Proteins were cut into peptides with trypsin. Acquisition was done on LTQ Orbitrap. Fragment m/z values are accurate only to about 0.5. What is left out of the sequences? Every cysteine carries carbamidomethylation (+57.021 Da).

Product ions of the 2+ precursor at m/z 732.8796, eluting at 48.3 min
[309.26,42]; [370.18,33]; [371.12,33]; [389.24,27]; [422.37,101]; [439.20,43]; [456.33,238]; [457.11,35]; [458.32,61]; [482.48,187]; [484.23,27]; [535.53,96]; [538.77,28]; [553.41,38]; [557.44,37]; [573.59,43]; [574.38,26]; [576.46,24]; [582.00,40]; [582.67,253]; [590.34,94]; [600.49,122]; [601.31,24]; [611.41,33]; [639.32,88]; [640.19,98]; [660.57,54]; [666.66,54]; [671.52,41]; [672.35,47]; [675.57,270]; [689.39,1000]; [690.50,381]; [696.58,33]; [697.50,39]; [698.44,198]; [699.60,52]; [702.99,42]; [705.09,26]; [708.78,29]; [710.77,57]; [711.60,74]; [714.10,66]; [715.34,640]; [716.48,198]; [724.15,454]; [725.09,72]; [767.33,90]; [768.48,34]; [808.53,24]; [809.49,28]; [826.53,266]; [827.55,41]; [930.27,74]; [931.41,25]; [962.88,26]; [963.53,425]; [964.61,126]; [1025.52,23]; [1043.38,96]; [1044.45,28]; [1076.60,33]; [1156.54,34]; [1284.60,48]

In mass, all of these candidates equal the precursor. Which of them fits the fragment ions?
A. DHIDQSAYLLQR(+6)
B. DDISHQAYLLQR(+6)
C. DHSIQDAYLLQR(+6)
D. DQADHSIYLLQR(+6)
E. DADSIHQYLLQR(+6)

Option E: DADSIHQYLLQR(+6).

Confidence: 99%
Fragment ions: 309.26: y2; 389.24: b4; 422.37: y3; 482.48: y7 2+; 484.23: b5-H2O; 535.53: y4; 582.67: y9 2+; 639.32: b6; 640.19: y10 2+; 675.57: y11 2+; 698.44: y5; 699.60: y5 iso1; 724.15: precursor-H2O 2+; 767.33: b7; 768.48: b7 iso1; 808.53: y6-H2O; 809.49: y6-NH3; 826.53: y6; 827.55: y6 iso1; 930.27: b8; 931.41: b8 iso1; 963.53: y7; 964.61: y7 iso1; 1025.52: b9-H2O; 1043.38: b9; 1044.45: b9 iso1; 1076.60: y8; 1156.54: b10; 1284.60: b11